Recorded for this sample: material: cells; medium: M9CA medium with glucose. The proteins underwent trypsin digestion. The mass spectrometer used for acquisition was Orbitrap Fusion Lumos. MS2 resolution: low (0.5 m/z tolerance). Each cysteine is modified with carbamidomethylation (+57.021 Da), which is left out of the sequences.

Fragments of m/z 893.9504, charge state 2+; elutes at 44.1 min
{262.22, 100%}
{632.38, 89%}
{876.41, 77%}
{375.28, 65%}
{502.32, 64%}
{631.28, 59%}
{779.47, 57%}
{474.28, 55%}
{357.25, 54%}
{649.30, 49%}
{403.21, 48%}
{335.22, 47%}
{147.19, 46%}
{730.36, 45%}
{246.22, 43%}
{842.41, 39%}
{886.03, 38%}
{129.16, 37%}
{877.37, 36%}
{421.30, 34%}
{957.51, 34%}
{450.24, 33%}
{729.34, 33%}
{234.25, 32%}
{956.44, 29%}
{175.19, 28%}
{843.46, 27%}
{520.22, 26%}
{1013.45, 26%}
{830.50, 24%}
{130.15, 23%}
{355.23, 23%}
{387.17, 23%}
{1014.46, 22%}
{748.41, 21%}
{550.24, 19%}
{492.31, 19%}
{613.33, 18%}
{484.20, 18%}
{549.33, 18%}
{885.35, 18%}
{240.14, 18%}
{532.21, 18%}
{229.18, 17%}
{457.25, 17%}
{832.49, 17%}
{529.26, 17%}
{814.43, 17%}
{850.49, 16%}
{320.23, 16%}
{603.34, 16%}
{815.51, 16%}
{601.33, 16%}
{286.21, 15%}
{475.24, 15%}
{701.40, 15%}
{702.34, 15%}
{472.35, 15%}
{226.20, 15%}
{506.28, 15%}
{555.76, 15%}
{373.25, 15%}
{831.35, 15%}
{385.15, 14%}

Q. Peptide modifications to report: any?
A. No modification to report.

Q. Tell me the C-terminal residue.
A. That is lysine (K).

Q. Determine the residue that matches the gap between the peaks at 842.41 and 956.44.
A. A gap of 114.03 fits asparagine (N), residue mass 114.04.

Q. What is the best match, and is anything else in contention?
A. RENESLLNGPQVDTSK
Reliability: 99%

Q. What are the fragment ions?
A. 147.19 [y1], 234.25 [y2], 335.22 [y3], 450.24 [y4], 549.33 [y5], 286.21 [b2], 529.26 [b4], 729.34 [b6], 842.41 [b7], 956.44 [b8], 1013.45 [b9], 129.16 [a1], 701.40 [a6], 814.43 [a7 or y8-NH3]

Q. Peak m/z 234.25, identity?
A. The peak at m/z 234.25 is y2: the last 2 residues (SK), charge 1+.

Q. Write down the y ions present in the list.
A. y1, y2, y3, y4 and y5.

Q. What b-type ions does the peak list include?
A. b2, b4, b6, b7, b8 and b9.

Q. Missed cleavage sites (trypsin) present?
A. It contains 1, located after R1.